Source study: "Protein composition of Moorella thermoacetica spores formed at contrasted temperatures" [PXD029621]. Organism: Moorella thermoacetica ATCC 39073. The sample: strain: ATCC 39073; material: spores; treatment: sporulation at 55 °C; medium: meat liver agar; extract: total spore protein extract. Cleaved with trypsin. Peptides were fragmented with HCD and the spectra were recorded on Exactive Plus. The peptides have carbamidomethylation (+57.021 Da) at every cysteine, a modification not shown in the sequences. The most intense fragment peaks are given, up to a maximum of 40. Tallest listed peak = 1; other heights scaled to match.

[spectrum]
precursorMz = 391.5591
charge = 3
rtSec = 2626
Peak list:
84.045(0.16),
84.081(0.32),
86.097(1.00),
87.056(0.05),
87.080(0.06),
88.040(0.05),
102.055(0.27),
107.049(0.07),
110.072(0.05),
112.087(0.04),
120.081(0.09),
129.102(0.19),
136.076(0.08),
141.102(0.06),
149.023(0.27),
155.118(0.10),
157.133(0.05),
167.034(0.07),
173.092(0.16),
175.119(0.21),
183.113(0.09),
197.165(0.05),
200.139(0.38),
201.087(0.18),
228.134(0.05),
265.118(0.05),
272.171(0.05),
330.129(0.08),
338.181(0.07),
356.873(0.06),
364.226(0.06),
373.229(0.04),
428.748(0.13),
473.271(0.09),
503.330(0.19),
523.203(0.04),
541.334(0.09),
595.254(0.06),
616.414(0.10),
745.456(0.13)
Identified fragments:
84.045: imm(E-H2O)
84.081: imm(K-NH3)
86.097: imm(L/I)
87.056: a1
102.055: imm(E)
112.087: imm(R-NH3)
173.092: int. AE-CO
175.119: y1
200.139: a2
201.087: int. AE
228.134: b2
330.129: int. AEE
364.226: y6-H2O^2
373.229: y6^2
428.748: y7-H2O^2
473.271: y8^2
503.330: y4
616.414: y5
745.456: y6
Plausible peptides:
#1 NIAEEIISKR	high
Molecular formula: C50H89N15O17
Calculated mass: 1171.6561 Da
Share of listed intensity explained: 68%
Cleavages seen: 5 of 9
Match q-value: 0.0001